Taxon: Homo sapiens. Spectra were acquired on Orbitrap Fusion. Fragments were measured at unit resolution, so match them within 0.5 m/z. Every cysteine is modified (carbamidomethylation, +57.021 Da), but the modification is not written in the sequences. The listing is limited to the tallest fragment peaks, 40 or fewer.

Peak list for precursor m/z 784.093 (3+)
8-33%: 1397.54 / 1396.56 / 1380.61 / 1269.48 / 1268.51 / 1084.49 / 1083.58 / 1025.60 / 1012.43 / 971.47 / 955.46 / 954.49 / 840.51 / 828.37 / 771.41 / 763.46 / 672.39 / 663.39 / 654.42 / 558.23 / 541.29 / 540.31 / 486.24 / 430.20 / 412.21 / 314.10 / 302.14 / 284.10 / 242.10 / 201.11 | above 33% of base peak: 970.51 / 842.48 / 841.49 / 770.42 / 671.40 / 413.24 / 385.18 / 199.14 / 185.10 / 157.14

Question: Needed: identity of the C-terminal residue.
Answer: Lysine, symbol K.

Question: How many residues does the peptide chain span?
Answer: 21 amino acid residues.

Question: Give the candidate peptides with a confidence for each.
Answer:
1. AIEALK(+8)EFNEDGALAVLQQFK(+8) | 0.99

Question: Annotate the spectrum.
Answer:
m/z 157.14: a2
m/z 185.10: b2
m/z 284.10: y2-18
m/z 302.14: y2
m/z 314.10: b3
m/z 385.18: b4
m/z 412.21: y3-18
m/z 430.20: y3
m/z 540.31: y4-18
m/z 558.23: y4
m/z 654.42: b12-18^2 or y5-17
m/z 663.39: b12^2
m/z 671.40: y5
m/z 672.39: y5 13C
m/z 763.46: b7
m/z 770.42: y6
m/z 771.41: y6 13C
m/z 840.51: b16^2
m/z 841.49: y7
m/z 842.48: y7 13C
m/z 954.49: y8
m/z 1025.60: y9
m/z 1083.58: y19^2
m/z 1268.51: b11
m/z 1396.56: b13
m/z 1397.54: b13 13C